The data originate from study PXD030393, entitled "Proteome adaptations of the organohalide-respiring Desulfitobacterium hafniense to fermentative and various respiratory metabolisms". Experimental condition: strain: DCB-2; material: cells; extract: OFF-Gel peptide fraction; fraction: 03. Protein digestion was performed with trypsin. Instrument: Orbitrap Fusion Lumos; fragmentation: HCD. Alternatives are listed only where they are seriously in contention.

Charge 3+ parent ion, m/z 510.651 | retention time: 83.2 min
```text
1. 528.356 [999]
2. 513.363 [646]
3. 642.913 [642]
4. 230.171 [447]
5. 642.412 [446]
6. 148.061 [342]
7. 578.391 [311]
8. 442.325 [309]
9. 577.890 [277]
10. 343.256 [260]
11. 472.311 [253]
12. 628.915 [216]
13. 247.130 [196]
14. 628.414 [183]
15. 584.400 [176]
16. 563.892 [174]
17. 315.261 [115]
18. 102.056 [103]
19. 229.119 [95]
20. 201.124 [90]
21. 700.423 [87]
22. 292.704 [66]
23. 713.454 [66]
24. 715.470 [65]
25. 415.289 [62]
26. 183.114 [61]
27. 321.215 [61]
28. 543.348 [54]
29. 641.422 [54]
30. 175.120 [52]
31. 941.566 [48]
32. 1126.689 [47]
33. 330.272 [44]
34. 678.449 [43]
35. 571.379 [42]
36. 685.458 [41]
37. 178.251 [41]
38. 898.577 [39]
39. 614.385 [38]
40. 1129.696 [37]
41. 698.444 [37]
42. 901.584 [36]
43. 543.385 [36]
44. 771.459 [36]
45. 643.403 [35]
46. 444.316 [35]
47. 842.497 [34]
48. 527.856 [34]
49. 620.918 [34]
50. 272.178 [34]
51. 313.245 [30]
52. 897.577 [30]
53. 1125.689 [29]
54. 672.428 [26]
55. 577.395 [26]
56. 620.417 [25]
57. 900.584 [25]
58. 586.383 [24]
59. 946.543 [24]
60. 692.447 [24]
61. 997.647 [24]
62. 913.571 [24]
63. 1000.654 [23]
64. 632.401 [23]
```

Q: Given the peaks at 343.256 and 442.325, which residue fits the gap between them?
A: Observed 99.069, residue mass 99.068, matched to valine (V).

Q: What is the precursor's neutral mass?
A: By the relation M = (m/z − 1.00728) × 3, M is 1528.931 Da.

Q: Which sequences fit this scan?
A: (+229.16)-IVAAGGK(+229.16)VEVE, probability 99%

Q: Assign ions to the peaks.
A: 102.056 (E immonium), 148.061 (y1), 229.119 (y2-H2O), 230.171 (tag ion), 247.130 (y2), 315.261 (a1), 343.256 (b1), 415.289 (GK(+229.16) internal), 442.325 (b2), 472.311 (GGK(+229.16) internal), 513.363 (b3), 528.356 (b7++), 543.348 (AGGK(+229.16) internal), 571.379 (GGK(+229.16)V internal), 577.890 (b8++), 578.391 (b8++ isotope), 584.400 (b4), 586.383 (K(+229.16)VE internal), 641.422 (b5), 642.412 (b9++), 642.913 (b9++ isotope), 643.403 (GK(+229.16)VE internal), 698.444 (b6), 946.543 (y7)

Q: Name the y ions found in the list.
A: y1, y2 and y7.